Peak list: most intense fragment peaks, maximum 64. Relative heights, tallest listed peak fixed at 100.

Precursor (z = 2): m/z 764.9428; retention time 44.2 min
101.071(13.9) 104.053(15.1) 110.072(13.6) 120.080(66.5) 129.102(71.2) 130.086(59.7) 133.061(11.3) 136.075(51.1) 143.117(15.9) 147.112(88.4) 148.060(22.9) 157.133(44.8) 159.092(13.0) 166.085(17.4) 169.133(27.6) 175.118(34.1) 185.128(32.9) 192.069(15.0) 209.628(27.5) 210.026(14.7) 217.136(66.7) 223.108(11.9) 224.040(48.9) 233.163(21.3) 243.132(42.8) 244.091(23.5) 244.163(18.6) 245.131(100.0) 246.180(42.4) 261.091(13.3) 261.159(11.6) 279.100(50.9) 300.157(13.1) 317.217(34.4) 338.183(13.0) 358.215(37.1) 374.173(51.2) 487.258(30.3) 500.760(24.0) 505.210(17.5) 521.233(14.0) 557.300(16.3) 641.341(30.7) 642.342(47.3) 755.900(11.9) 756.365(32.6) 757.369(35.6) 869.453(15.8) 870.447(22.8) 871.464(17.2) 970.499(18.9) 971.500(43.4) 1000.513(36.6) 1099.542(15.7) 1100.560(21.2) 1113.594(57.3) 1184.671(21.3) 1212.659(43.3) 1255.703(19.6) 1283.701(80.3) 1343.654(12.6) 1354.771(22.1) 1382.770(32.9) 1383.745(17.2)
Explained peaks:
* 147.112 = y1
* 246.180 = y2
* 317.217 = y3
* 245.131 = b2
* 374.173 = b3
* 871.464 = b7
* 1000.513 = b8
* 500.760 = b8^2+
* 1113.594 = b9
* 557.300 = b9^2+
* 1212.659 = b10
* 1283.701 = b11
* 1382.770 = b12
* 129.102 = y1-H2O
* 130.086 = y1-NH3
* 217.136 = a2
* 1184.671 = a10
* 1255.703 = a11
* 1354.771 = a12
* 104.053 = immonium M
Best hit: LMEVIREELVAVK
Estimated probability: 0.99
Mass error: +1.0 ppm | Cleavages seen: 8 of 12 | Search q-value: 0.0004 | Measured neutral mass: 1527.871 Da | Residues the ladder does not order: L1-M2, V4-E7
Probably mixed in: ALDQQTIDGFVYR (2+), giving y1 175.118, b2 185.128, b3 300.157, y2 338.183, y5 641.341, y6 756.365, y7 869.453, y8 970.499

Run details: Proteins were cut into peptides with trypsin. Run on Q Exactive HF.